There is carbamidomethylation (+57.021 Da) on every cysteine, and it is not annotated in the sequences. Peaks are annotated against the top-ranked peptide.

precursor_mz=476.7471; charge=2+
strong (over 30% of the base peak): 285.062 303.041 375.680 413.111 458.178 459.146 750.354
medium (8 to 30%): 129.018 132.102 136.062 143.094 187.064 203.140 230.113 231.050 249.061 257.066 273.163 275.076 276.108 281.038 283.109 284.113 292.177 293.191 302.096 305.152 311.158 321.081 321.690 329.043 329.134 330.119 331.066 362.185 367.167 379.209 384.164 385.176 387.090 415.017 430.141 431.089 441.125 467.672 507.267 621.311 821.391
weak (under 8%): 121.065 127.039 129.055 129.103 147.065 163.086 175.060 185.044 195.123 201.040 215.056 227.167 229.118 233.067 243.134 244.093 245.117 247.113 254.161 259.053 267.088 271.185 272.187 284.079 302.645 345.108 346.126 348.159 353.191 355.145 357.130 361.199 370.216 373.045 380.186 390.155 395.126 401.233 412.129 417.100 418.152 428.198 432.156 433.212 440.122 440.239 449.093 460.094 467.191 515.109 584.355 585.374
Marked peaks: 132.102 (y1+ +L), 203.140 (y2+ +A), 379.209 (b3+ +HIQ), 507.267 (b4+ +Q), 621.311 (b5+ +N), 311.158 (b5++), 750.354 (b6+ +E), 375.680 (b6++), 821.391 (b7+ +A), 361.199 (b3-H2O+), 362.185 (b3-NH3+), 302.645 (b5-NH3++), 367.167 (b6-NH3++)
Peptide call: HIQQNEAL, 95%
PTMs: none; Calculated mass: 951.4774 Da; Error: +2.4 ppm; Share of listed intensity explained: 18%; Cleavages seen: 5 of 7; Species: Homo sapiens; Order taken from the database: H1-Q3

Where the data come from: The origin of the sample is Homo sapiens. Sample details: strain: A375; material: melanoma cells; genotype: wild type; extract: MHC class I immunopeptides (mild acid elution); method: Orbitrap Astral, data dependent acquisition. A protease was not used on the sample before the peptides were measured. The experiment used HCD for fragmentation.